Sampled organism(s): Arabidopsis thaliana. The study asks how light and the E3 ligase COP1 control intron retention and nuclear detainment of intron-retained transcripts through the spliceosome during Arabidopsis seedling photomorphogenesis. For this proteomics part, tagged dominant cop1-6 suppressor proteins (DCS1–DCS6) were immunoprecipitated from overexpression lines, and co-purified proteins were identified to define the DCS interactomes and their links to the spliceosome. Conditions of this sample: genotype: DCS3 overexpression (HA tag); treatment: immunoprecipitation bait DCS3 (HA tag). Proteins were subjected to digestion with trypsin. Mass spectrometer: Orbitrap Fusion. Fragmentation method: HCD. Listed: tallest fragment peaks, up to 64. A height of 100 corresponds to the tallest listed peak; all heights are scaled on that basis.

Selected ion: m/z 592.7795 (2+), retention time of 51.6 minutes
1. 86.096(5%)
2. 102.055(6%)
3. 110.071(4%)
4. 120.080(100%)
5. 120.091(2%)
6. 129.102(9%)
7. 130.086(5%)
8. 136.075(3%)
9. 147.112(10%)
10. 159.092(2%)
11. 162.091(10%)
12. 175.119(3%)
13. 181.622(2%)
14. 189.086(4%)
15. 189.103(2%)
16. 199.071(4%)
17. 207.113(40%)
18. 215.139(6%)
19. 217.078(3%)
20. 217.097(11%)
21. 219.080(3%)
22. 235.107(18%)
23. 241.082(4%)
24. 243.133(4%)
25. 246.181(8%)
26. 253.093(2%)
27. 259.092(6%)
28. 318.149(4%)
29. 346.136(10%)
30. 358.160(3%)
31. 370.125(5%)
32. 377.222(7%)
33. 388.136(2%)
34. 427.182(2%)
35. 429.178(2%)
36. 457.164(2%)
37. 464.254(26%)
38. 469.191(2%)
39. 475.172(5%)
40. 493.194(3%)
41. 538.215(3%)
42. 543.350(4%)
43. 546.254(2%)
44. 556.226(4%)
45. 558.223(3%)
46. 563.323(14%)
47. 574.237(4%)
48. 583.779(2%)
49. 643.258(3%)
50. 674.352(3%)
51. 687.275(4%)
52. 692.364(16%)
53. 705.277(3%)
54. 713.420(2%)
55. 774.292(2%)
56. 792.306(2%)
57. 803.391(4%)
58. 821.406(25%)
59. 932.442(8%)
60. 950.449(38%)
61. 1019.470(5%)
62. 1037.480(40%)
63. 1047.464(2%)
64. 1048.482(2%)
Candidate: FSEEEVSMVK (high)
Mods: none
Elemental formula: C51H81N11O19S
Calculated mass: 1183.5431 Da
Precursor mass error: +1.1 ppm
Backbone bonds with an ion: 9 of 9
Precursor neutral mass: 1183.544 Da
Peak identities: {"102.055": "imm. E", "120.080": "imm. F", "129.102": "y1-H2O", "130.086": "y1-NH3", "147.112": "y1", "207.113": "a2", "217.097": "b2-H2O", "219.080": "int. SM", "235.107": "b2", "241.082": "int. EE-H2O", "246.181": "y2", "259.092": "int. EE", "318.149": "int. VSM", "346.136": "b3-H2O", "358.160": "int. EEV", "370.125": "int. EEE-H2O", "377.222": "y3", "388.136": "int. EEE", "464.254": "y4", "493.194": "b4", "563.323": "y5", "583.779": "p-H2O^2", "674.352": "y6-H2O", "692.364": "y6", "803.391": "y7-H2O", "821.406": "y7", "932.442": "y8-H2O", "950.449": "y8", "1019.470": "y9-H2O", "1037.480": "y9"}